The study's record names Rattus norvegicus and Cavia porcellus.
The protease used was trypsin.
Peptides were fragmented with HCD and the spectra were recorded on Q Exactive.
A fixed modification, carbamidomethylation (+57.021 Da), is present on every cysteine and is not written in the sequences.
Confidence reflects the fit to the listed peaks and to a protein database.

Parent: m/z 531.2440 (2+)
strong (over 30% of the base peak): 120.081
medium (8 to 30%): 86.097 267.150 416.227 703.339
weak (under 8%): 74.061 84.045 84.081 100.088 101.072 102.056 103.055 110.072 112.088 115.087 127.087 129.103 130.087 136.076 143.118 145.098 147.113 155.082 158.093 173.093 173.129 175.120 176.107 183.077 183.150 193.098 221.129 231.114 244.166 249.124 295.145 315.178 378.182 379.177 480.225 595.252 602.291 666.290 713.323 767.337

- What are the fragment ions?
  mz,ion
120.081,Imm-F
267.150,a2
416.227,y4-CH4SO
703.339,y7-CH4SO
175.120,y1
602.291,y6-CH4SO
295.145,b2
480.225,y4
145.098,TA-CO internal
74.061,Imm-T
173.093,TA internal
155.082,TA-H2O internal
595.252,y5
249.124,FT internal
315.178,y3-CH4SO
158.093,y1-NH3
231.114,FT-H2O internal
378.182,b3-H2O
221.129,FT-CO internal
767.337,y7
112.088,Imm-R-NH3
666.290,y6
379.177,y3

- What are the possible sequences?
  FFTADTGM(+15.99)R [secure, 99%]